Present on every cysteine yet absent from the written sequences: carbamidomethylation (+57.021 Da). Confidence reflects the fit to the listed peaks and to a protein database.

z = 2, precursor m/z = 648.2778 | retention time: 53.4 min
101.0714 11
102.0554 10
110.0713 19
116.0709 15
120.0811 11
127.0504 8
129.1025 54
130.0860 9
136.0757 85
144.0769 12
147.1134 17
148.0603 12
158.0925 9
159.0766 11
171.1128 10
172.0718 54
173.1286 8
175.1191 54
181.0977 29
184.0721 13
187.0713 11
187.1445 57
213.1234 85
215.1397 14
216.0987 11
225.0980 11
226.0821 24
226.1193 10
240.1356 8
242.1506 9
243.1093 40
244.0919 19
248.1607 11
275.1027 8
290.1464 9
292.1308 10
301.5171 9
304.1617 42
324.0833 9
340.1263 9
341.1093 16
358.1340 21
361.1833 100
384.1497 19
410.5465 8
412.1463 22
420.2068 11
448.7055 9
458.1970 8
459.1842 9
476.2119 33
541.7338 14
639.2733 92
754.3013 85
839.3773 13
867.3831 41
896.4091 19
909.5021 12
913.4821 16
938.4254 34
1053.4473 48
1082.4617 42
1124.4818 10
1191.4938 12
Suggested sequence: QNGEVEDYGER, high / QNGEVEYDGER, very low
Modifications: none; Theoretical neutral mass: 1294.5426 Da; Error: -1.2 ppm; Share of listed intensity explained: 49%; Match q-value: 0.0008; Residues the ladder does not order: Q1-N2, G3-E4, V5-E6, D7-Y8
Labelled peaks, assuming the first: 101.07: a1 | 102.06: immonium E | 136.08: immonium Y | 144.08: int. NG-CO | 158.09: y1-NH3 | 159.08: int. GE-CO | 172.07: int. NG | 175.12: y1 | 187.07: int. GE | 225.10: b2-H2O | 226.08: b2-NH3 | 243.11: b2 | 304.16: y2 | 361.18: y3 | 412.15: b4-NH3 | 639.27: y5 | 754.30: b7-H2O | 867.38: y7 | 1053.45: y9

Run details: Organism(s): Dreissena rostriformis bugensis. The sample: material: digestive gland. enzyme=trypsin. Measurements were performed with Q Exactive HF-X as the instrument.